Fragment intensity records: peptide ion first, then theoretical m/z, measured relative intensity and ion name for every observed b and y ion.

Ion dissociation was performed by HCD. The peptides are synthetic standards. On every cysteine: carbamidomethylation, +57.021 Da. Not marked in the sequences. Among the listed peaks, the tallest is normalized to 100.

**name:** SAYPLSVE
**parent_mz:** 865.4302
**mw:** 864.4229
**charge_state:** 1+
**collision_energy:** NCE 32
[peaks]
148.060 <11> "y1"
159.076 <3> "b2"
247.129 <5> "y2"
322.140 <18> "b3"
334.161 <14> "y3"
419.193 <21> "b4"
447.245 <5> "y4"
532.277 <5> "b5"
544.298 <100> "y5"
619.309 <4> "b6"
707.361 <12> "y6"

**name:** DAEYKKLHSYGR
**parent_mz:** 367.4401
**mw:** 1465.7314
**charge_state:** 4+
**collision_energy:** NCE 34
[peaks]
175.119 <28> "y1"
187.071 <8> "b2"
198.106 <1> "y3 2+"
232.140 <39> "y2"
241.622 <6> "y4 2+"
310.151 <46> "y5 2+"
316.114 <1> "b3"
330.194 <2> "y8 3+"
358.186 <3> "b9 3+"
366.693 <18> "y6 2+"
384.549 <21> "y9 3+"
395.204 <42> "y3"
427.563 <4> "y10 3+"
430.741 <33> "y7 2+"
451.242 <15> "y11 3+"
482.236 <100> "y4"
494.788 <29> "y8 2+"
576.320 <16> "y9 2+"
619.295 <31> "y5"
640.841 <3> "y10 2+"
732.379 <20> "y6"
860.474 <9> "y7"

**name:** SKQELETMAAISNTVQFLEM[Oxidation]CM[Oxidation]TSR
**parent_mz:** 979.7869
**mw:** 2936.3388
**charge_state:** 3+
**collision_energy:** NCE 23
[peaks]
175.119 <18> "y1"
216.134 <9> "b2"
262.151 <27> "y2"
363.199 <27> "y3"
510.234 <18> "y4"
545.266 <9> "b10 2+"
586.320 <9> "b5"
667.781 <18> "y10 2+"
670.265 <27> "y5"
715.362 <18> "b6"
752.869 <55> "b14 2+"
817.300 <36> "y6"
868.376 <18> "y14 2+"
939.967 <18> "b17 2+"
946.343 <100> "y7"
1018.487 <27> "b9"
1059.427 <45> "y8"
1061.475 <18> "y18 2+"
1089.525 <27> "b10"
1202.609 <36> "b11"
1206.495 <64> "y9"
1289.641 <9> "b12"
1334.554 <64> "y10"
1433.622 <9> "y11"
1603.800 <9> "b15"

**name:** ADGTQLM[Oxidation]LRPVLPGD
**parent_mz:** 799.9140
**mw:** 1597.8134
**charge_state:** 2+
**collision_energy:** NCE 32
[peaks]
187.071 <3> "b2"
191.066 <2> "y2"
244.093 <3> "b3"
288.119 <100> "y3"
345.140 <2> "b4"
401.203 <8> "y4"
473.199 <3> "b5"
501.755 <2> "b9 2+"
550.282 <1> "b10 2+"
586.283 <2> "b6"
597.324 <3> "y6"
599.816 <1> "b11 2+"
753.425 <9> "y7"
866.509 <9> "y8"
1002.504 <6> "b9"
1013.545 <11> "y9"
1126.629 <11> "y10"
1198.625 <6> "b11"
1254.688 <3> "y11"
1311.709 <30> "b12"

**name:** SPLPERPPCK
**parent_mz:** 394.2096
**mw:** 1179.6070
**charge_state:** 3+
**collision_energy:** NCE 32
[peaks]
147.113 <7> "y1"
185.092 <15> "b2"
298.176 <2> "b3"
307.143 <3> "y2"
329.179 <1> "y5 2+"
404.196 <3> "y3"
442.226 <100> "y7 2+"
498.768 <9> "y8 2+"
501.249 <9> "y4"
657.350 <9> "y5"
786.393 <15> "y6"
883.445 <20> "y7"

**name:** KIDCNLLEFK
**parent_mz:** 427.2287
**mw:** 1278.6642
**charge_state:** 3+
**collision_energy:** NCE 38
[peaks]
147.113 <67> "y1"
242.186 <11> "b2"
294.181 <100> "y2"
357.213 <33> "b3"
423.224 <23> "y3"
517.244 <11> "b4"
536.308 <35> "y4"
631.287 <15> "b5"
649.392 <4> "y5"
744.371 <3> "b6"

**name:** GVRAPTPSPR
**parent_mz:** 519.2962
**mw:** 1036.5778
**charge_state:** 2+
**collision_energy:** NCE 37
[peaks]
157.097 <25> "b2"
175.119 <100> "y1"
272.172 <24> "y2"
313.198 <42> "b3"
340.198 <8> "b7 2+"
384.235 <14> "b4"
456.257 <25> "y4"
557.304 <12> "y5"
582.336 <31> "b6"
654.357 <92> "y6"
725.394 <52> "y7"
766.421 <54> "b8"
863.473 <8> "b9"
881.495 <18> "y8"